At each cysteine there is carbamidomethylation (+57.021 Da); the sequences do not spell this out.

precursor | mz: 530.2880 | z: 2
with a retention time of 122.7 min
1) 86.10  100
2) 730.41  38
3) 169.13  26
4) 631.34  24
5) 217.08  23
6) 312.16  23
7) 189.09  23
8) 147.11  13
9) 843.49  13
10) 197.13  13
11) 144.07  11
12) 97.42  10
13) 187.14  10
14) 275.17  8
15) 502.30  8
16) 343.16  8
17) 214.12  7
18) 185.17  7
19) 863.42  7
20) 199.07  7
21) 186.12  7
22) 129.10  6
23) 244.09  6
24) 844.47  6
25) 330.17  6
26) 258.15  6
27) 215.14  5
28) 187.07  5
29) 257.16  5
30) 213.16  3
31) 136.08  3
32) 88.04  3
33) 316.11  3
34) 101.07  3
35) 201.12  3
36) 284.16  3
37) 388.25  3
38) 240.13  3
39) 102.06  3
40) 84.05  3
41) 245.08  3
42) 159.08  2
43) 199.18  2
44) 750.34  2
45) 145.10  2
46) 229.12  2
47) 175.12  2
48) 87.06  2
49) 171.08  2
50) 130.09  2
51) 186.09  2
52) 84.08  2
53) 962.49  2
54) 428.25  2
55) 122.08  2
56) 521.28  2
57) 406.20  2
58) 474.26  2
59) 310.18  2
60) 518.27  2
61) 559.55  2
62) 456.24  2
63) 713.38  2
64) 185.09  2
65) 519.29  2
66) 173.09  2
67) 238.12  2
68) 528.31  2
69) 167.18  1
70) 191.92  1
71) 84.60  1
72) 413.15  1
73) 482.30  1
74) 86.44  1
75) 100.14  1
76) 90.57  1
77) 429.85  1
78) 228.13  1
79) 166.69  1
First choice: DTIVENIQK
Match confidence: 99%
Could also be: none
Mods: none | Molecular formula: C45H78N12O17 | Calculated monoisotopic mass: 1058.5608 Da | Error: +0.6 ppm | Intensity explained: 72% | Bonds covered: 7 of 8 | Organism: Homo sapiens
Peak assignments: 84.05 -> immonium E-H2O; 84.08 -> immonium K-NH3; 86.10 -> immonium L/I; 87.06 -> immonium N; 88.04 -> a1; 101.07 -> immonium Q; 102.06 -> immonium E; 129.10 -> y1-H2O; 130.09 -> y1-NH3; 147.11 -> y1; 185.17 -> IV-CO internal; 187.14 -> TI-CO internal; 189.09 -> a2; 197.13 -> TI-H2O internal; 199.07 -> b2-H2O; 201.12 -> VE-CO internal; 213.16 -> IV internal; 215.14 -> TI internal; 217.08 -> b2; 228.13 -> NI internal; 229.12 -> VE internal; 244.09 -> EN internal; 257.16 -> y2-H2O; 258.15 -> y2-NH3; 275.17 -> y2; 312.16 -> b3-H2O; 330.17 -> b3; 343.16 -> VEN internal; 388.25 -> y3; 456.24 -> IVEN internal; 502.30 -> y4; 631.34 -> y5; 713.38 -> y6-NH3; 730.41 -> y6; 843.49 -> y7

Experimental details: Sample species: Homo sapiens. Conditions of this sample: material: cord blood-derived erythroid cells; fraction: SCX fraction 1; method: Q Exactive, label-free. Digest: trypsin. The data were collected using HCD fragmentation.